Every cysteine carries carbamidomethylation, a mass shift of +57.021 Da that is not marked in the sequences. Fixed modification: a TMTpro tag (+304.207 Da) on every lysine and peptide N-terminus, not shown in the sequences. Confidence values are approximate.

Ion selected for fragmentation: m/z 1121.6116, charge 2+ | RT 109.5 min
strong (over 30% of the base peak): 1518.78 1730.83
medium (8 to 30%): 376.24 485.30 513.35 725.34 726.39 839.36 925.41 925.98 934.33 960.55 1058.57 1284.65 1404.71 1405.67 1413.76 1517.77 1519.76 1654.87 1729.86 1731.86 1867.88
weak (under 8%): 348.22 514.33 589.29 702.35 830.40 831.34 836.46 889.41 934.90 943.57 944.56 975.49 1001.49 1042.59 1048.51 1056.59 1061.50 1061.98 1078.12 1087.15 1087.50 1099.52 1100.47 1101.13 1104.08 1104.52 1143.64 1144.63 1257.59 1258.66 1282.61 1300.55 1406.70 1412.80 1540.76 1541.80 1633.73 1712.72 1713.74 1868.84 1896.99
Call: AHPDIFNSLLQILEDGR (confidence 99%)
PTMs: only the fixed ones; Chemical formula: C94[13C]7H161N25[15N]2O30; Monoisotopic mass: 2241.2078 Da; Precursor mass error: +0.4 ppm; Intensity explained: 34%; Bonds covered: 11 of 16; Precursor neutral mass: 2241.209 Da; Order not shown by the fragments: P3-D4, L13-R17
What each peak is: y5+ (589.29), y6+ (702.35), y7+ (830.40), y8+ (943.57), y9+ (1056.59), y10+ (1143.64), y11+ (1257.59), y12+ (1404.71), y13+ (1517.77), y15+ (1729.86), y16++ (934.33), b1+ (376.24), b2+ (513.35), b4+ (725.34), b7+ (1099.52), b10+ (1412.80), b11+ (1540.76), b9-NH3+ (1282.61), a1+ (348.22), a2+ (485.30), b2+ isotope (514.33), b4+ isotope (726.39), y7+ isotope (831.34), y8+ isotope (944.56), y10+ isotope (1144.63), y11+ isotope (1258.66)

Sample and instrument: Species of origin: Streptomyces formicae. The proteins had been digested by trypsin. Spectra from Orbitrap Eclipse, fragmentation method CID. Fragment m/z values are accurate only to about 0.5.